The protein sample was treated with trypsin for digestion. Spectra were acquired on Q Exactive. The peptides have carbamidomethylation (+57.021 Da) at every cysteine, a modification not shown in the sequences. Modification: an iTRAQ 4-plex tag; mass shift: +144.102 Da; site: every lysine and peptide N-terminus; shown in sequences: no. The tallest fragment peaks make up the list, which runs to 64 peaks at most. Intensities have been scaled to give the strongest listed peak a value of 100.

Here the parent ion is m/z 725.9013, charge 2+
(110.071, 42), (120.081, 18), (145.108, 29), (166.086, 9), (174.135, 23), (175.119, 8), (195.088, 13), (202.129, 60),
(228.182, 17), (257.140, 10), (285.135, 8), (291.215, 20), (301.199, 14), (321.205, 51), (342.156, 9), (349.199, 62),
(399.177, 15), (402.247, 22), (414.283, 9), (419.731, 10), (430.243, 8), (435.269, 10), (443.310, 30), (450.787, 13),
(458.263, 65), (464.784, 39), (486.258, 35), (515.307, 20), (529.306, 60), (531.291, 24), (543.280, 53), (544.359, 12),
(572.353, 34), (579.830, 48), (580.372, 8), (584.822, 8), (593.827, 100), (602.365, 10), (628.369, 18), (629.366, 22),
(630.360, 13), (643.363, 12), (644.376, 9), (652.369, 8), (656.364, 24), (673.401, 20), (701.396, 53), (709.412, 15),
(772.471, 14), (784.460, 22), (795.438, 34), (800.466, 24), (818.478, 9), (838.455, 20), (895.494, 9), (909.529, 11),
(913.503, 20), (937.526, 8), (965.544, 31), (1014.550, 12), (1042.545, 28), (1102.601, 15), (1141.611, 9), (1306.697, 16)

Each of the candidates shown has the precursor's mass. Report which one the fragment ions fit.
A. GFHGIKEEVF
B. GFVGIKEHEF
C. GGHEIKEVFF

A. Per candidate, the matched b and y ions number 13 for A, 5 for B and 3 for C.

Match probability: 99%
Matched peaks:
| m/z | ion |
|---|---|
| 110.07 | Imm-H |
| 120.08 | Imm-F |
| 145.11 | cleaved tag |
| 166.09 | y1 |
| 174.14 | a1 |
| 195.09 | internal HG |
| 202.13 | b1 |
| 257.14 | internal FH-CO |
| 285.14 | internal FH |
| 321.21 | a2 |
| 342.16 | internal FHG |
| 349.20 | b2 |
| 402.25 | internal KE |
| 443.31 | internal GIK |
| 458.26 | a3 |
| 464.78 | b6 2+ |
| 486.26 | b3 |
| 529.31 | b7 2+ |
| 531.29 | internal KEE |
| 543.28 | b4 |
| 572.35 | internal GIKE |
| 580.37 | internal HGIK |
| 584.82 | b8-H2O 2+ |
| 593.83 | b8 2+ |
| 628.37 | a5 |
| 630.36 | internal KEEV |
| 643.36 | b9 2+ |
| 644.38 | internal IKEE |
| 656.36 | b5 |
| 795.44 | y5 |
| 965.54 | y7 |
| 1102.60 | y8 |